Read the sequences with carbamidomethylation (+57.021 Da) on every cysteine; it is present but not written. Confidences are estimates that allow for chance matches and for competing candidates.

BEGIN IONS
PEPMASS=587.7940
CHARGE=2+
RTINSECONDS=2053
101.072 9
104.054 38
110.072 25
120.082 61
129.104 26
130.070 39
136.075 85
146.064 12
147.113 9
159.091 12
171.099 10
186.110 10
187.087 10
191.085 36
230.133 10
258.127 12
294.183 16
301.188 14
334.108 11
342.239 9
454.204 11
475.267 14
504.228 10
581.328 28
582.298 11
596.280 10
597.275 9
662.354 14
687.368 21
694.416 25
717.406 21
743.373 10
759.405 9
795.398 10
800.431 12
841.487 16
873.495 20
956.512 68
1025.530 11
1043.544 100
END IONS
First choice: MSDFLGYTLK - 99%
Calculated monoisotopic mass: 1173.5740 Da
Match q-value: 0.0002
Taxon: Cucumis melo
Measured neutral mass: 1173.573 Da
Order taken from the database: G6-L9
Explained peaks: y9 at 1043.54, Imm-Y at 136.08, y8 at 956.51, Imm-F at 120.08, Imm-M at 104.05, a2 at 191.09, y5 at 581.33, y1-18 at 129.10, y6 at 694.42, y7 at 841.49, b3 at 334.11, y9-18 at 1025.53, y1 at 147.11

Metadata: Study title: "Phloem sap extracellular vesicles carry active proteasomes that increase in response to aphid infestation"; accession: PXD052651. Source species: Cucumis melo var. momordica. Proteins were cut into peptides with trypsin. The measurements were made on TripleTOF 5600.